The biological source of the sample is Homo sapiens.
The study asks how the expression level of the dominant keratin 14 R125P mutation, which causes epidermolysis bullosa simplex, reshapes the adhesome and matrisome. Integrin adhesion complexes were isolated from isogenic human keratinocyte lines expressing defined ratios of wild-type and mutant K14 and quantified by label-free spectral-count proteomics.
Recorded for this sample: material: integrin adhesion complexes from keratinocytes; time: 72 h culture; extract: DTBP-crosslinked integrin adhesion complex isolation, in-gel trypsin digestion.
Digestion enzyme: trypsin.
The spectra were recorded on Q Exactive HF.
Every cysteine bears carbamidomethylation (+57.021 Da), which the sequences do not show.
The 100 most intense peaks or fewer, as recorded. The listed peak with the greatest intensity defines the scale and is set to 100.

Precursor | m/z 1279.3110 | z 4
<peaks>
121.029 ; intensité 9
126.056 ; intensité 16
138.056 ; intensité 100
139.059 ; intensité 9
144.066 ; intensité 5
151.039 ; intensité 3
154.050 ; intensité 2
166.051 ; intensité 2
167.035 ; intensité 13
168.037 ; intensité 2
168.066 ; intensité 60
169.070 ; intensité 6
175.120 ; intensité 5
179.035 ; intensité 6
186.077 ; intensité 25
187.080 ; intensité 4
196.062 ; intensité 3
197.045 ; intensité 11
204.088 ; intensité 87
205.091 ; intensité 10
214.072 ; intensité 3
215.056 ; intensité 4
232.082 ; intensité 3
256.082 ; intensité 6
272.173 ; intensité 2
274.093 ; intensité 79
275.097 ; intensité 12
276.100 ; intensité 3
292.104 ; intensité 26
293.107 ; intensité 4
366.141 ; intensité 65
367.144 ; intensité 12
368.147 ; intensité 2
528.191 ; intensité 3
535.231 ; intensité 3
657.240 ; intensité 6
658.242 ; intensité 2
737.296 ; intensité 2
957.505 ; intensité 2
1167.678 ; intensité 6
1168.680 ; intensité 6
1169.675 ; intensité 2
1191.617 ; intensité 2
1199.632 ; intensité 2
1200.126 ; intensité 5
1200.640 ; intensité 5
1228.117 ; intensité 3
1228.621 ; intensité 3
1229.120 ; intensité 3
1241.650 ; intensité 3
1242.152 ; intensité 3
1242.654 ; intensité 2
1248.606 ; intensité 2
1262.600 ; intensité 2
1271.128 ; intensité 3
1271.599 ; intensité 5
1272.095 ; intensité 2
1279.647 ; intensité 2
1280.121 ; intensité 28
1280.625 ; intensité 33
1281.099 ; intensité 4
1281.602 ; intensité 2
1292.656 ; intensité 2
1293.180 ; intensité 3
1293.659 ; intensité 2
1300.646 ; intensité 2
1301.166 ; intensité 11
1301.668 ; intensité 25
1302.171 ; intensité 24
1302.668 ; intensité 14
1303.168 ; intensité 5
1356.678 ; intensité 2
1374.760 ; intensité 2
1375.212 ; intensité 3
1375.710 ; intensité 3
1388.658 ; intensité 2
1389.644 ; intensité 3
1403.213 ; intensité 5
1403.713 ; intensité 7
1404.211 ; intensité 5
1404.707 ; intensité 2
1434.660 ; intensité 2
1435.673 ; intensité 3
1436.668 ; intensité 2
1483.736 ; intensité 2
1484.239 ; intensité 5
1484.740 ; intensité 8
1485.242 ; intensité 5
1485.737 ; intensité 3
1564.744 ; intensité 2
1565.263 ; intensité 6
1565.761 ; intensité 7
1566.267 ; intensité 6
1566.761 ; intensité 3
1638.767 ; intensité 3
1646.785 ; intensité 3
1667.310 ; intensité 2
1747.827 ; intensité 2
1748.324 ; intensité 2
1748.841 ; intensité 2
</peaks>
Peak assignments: y1 +R at 175.120, y4 +NMD at 535.231, y6 +SD at 737.296, b10 at 1167.678, HexNAc fragment at 138.056, HexNAc fragment at 144.066, HexNAc-2H2O at 168.066, HexNAc-H2O at 186.077, HexNAc at 204.088, NeuAc-H2O at 274.093, NeuAc at 292.104, HexHexNAc at 366.141, Hex2HexNAc at 528.191, HexHexNAcNeuAc at 657.240, Y0++ at 1199.632, Y1++ at 1301.166, Y3++ at 1483.736, Y4++ at 1564.744, HexNAc fragment 13C at 139.059, HexNAc-2H2O 13C at 169.070, HexNAc-H2O 13C at 187.080, HexNAc 13C at 205.091, NeuAc-H2O 13C at 275.097, NeuAc-H2O 13C2 at 276.100, NeuAc 13C at 293.107, HexHexNAc 13C at 367.144, HexHexNAc 13C2 at 368.147, HexHexNAcNeuAc 13C at 658.242, b10 13C at 1168.680, b10 13C2 at 1169.675, Y1++ 13C at 1301.668, Y1++ 13C2 at 1302.171, Y1++ 13C3 at 1302.668, Y3++ 13C at 1484.239, Y3++ 13C2 at 1484.740, Y3++ 13C3 at 1485.242
Top candidate: KIESINQQLLPLGNISDNMDR, glycosylated (about 2716 Da of glycan, composition uncertain), probability 90%
Measured neutral mass: 5113.215 Da